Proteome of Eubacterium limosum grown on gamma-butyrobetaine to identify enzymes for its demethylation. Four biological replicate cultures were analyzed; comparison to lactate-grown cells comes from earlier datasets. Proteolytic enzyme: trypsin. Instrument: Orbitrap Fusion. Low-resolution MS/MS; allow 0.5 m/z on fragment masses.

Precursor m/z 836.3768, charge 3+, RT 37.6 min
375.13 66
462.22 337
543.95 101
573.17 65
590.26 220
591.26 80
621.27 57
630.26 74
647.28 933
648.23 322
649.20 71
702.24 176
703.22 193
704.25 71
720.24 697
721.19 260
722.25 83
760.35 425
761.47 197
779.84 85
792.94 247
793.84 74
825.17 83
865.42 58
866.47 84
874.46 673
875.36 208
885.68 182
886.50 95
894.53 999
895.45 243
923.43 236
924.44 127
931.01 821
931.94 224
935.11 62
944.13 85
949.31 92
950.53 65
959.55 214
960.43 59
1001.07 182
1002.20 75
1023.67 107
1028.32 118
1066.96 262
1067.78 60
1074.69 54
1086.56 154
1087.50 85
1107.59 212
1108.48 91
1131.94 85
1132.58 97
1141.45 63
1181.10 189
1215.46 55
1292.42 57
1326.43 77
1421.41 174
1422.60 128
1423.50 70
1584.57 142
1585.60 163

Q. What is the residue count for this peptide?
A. Peptide length = 21 residues.

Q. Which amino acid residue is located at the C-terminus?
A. K, lysine.

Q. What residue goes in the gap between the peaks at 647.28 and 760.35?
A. Delta = 113.07; match: leucine or isoleucine (L/I) (residue mass 113.08).

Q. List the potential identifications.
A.
- DEDFNVTQDDLEYYIGQSVEK (99%)

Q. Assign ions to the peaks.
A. y3 = 375.13, y4 = 462.22, y5 = 590.26, y6 = 647.28, y7 = 760.35, y8 = 923.43, y9 = 1086.56, y9^2+ = 543.95, y10 = 1215.46, y13^2+ = 779.84, y15^2+ = 894.53, y16^2+ = 944.13, y17^2+ = 1001.07, y18^2+ = 1074.69, y19^2+ = 1131.94, b5 = 621.27, b6 = 720.24, b8 = 949.31, b11 = 1292.42, b12 = 1421.41, b13 = 1584.57, b13^2+ = 792.94, b14^2+ = 874.46, b15^2+ = 931.01, b16^2+ = 959.55, b17^2+ = 1023.67, b18^2+ = 1066.96, b20^2+ = 1181.10, y5-17 = 573.17, y6-17 = 630.26, y16-18^2+ = 935.11, b6-17 = 703.22, b14-18^2+ = 865.42, b19-18^2+ = 1107.59, b6-18 or b12-18^2+ = 702.24, y5 13C = 591.26, y6 13C = 648.23, b6-17 13C = 704.25, b6 13C = 721.19, y7 13C = 761.47, y8 13C = 924.44, y9 13C = 1087.50, b12 13C = 1422.60, b13 13C = 1585.60

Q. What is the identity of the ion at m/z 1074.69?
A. For m/z 1074.69, the assignment is y18^2+: the last 18 residues (FNVTQDDLEYYIGQSVEK), charge 2+.

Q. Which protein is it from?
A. Uncharacterized protein (B2M23_19745, A0AAC9W4Z7), residues 130 to 150 (other genes whose proteins hold it: 1).

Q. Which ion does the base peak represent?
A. That's y15^2+ at m/z 894.53, in other words the last 15 residues (TQDDLEYYIGQSVEK), charge 2+.

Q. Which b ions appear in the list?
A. b5, b6, b8, b11, b12, b13, b14, b15, b16, b17, b18 and b20.